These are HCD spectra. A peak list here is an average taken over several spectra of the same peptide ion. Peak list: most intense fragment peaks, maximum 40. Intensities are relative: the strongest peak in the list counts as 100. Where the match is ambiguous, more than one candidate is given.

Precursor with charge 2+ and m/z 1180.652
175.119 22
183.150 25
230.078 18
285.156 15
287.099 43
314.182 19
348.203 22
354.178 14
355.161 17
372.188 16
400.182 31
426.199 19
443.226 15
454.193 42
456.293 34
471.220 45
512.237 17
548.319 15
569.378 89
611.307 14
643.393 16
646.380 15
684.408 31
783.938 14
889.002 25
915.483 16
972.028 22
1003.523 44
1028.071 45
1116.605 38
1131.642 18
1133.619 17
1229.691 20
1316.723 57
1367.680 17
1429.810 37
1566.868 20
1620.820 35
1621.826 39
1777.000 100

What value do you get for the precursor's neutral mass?
Applying (m/z − 1.00728) × 2 yields 2359.289 Da.

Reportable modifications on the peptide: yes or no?
No, there is none to report.

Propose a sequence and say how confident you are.
DNGIAIPLHLSIIGFDDIPIAR
Match confidence: confident
Not ruled out: none found

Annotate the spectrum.
1777.000 y16, 569.378 y5, 1316.723 y12, 471.220 b5, 1003.523 y9, 287.099 b3, 454.193 b5-NH3, 1116.605 y10, 1429.810 y13, 456.293 y4, 400.182 b4, 684.408 y6, 889.002 y16^2+, 348.203 int. PLH, 175.119 y1, 1229.691 y11, 1566.868 y14, 230.078 b2, 372.188 a4, 443.226 a5, 548.319 int. PLHLS, 285.156 int. NGI, 783.938 y14^2+